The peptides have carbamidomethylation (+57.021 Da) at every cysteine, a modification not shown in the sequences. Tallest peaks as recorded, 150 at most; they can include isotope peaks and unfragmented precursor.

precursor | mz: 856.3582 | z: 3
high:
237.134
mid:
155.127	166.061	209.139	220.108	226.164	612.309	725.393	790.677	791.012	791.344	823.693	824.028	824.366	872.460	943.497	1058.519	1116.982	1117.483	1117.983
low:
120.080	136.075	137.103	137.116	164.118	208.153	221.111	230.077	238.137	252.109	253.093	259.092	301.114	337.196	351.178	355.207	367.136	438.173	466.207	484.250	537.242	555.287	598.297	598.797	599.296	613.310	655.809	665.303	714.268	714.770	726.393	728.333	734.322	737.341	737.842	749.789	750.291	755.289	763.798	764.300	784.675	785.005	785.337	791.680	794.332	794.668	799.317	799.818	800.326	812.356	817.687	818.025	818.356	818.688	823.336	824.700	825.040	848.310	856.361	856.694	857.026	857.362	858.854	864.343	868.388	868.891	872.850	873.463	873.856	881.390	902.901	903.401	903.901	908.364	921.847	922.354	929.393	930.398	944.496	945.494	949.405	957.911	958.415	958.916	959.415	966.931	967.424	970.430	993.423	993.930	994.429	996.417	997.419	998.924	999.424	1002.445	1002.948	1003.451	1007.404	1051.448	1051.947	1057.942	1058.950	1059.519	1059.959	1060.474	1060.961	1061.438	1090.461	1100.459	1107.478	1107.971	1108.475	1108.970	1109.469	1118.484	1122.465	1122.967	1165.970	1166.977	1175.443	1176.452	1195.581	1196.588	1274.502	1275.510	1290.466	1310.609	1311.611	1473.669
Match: VHNDAQS[+79.9663]FDYDHDAFLGAEEAK[+8.0142] [0.99]
Mods: phosphorylation on S7 and a heavy SILAC label on K22; Elemental formula: C102[13C]6H152N27[15N]2O42P; Calculated mass: 2566.0529 Da; From protein: Calumenin (CALU, O43852); Position in protein: 38-59; Neutral mass: 2566.053 Da
Peak labels:
155.127	y1
226.164	y2
355.207	y3
484.250	y4
555.287	y5
612.309	y6
725.393	y7
872.460	y8
943.497	y9
1058.519	y10
1195.581	y11
598.297	y11²⁺
1310.609	y12
655.809	y12²⁺
1473.669	y13
737.341	y13²⁺
868.388	y15²⁺
1165.970	y20²⁺
823.336	y21³⁺
237.134	b2
351.178	b3
466.207	b4
537.242	b5
665.303	b6
848.310	b14²⁺
921.847	b15²⁺
137.116	y1-H2O
208.153	y2-H2O
337.196	y3-H2O
728.333	y13-H2O²⁺
902.901	y16-H3PO4²⁺
966.931	y17-H3PO4²⁺
1007.404	y17-NH3²⁺
1002.445	y18-H3PO4²⁺
1059.959	y19-H3PO4²⁺
1116.982	y20-H3PO4²⁺
734.322	b7-H3PO4
881.390	b8-H3PO4
996.417	b9-H3PO4
1274.502	b11-H3PO4
763.798	b13-H3PO4²⁺
799.317	b14-H3PO4²⁺
872.850	b15-H3PO4²⁺
929.393	b16-H3PO4²⁺
957.911	b17-H3PO4²⁺
993.423	b18-H3PO4²⁺
1057.942	b19-H3PO4²⁺
1122.465	b20-H3PO4²⁺
209.139	a2
823.693	parent-H3PO4³⁺
856.361	parent³⁺
230.077	internal ND
252.109	internal HN
253.093	internal DH
259.092	internal EE
301.114	internal NDA
367.136	internal HND
438.173	internal HNDA
120.080	immonium F
136.075	immonium Y
238.137	b2 isotope
598.797	y11²⁺ isotope
599.296	y11²⁺ 2nd isotope
613.310	y6 isotope
726.393	y7 isotope
737.842	y13²⁺ isotope
764.300	b13-H3PO4²⁺ isotope
799.818	b14-H3PO4²⁺ isotope
800.326	b14-H3PO4²⁺ 2nd isotope
824.028	parent-H3PO4³⁺ isotope
824.366	parent-H3PO4³⁺ 2nd isotope
824.700	parent-H3PO4³⁺ 3rd isotope
856.694	parent³⁺ isotope
857.026	parent³⁺ 2nd isotope
857.362	parent³⁺ 3rd isotope
868.891	y15²⁺ isotope
873.463	y8 isotope
903.401	y16-H3PO4²⁺ isotope
903.901	y16-H3PO4²⁺ 2nd isotope
922.354	b15²⁺ isotope
944.496	y9 isotope
945.494	y9 2nd isotope
958.415	b17-H3PO4²⁺ isotope
958.916	b17-H3PO4²⁺ 2nd isotope
959.415	b17-H3PO4²⁺ 3rd isotope
967.424	y17-H3PO4²⁺ isotope
993.930	b18-H3PO4²⁺ isotope
994.429	b18-H3PO4²⁺ 2nd isotope
997.419	b9-H3PO4 isotope
1002.948	y18-H3PO4²⁺ isotope
1003.451	y18-H3PO4²⁺ 2nd isotope
1059.519	y10 isotope
1060.474	y19-H3PO4²⁺ isotope
1060.961	y19-H3PO4²⁺ 2nd isotope
1117.483	y20-H3PO4²⁺ isotope
1117.983	y20-H3PO4²⁺ 2nd isotope
1118.484	y20-H3PO4²⁺ 3rd isotope
1122.967	b20-H3PO4²⁺ isotope
1196.588	y11 isotope
1275.510	b11-H3PO4 isotope
1311.611	y12 isotope

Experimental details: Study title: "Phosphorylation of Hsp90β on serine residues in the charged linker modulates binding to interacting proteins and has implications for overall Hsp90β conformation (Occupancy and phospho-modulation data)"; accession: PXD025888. Sample source (organism): Homo sapiens. Spectra were acquired on Orbitrap Fusion.